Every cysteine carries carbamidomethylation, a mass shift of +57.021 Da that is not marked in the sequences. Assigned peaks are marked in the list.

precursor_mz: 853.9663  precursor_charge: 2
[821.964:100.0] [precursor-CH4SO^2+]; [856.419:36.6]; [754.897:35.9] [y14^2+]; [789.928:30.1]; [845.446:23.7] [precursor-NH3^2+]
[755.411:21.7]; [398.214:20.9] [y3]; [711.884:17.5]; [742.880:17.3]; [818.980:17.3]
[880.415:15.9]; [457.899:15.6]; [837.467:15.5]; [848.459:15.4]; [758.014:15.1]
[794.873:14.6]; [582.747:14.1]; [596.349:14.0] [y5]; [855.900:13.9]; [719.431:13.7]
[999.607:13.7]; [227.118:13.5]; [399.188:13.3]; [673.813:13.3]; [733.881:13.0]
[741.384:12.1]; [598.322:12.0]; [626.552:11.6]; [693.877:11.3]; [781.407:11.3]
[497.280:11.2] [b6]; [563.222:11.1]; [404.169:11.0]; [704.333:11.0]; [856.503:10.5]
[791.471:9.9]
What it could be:
1. VVSGPGEKPM[Oxidation]IVVNHK, probability 90%
PTMs: oxidation on M10
Share of listed intensity explained: 31%
Bonds covered: 4 of 15
Precursor neutral mass: 1705.918 Da
Order taken from the database: S3-G6, E7-I11, N14-K16

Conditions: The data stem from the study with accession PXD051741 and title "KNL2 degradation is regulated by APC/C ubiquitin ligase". The sample derives from Arabidopsis thaliana. Conditions of this sample: extract: IgG bead affinity purification, in-gel tryptic digest. enzyme=trypsin. Instrument = maXis.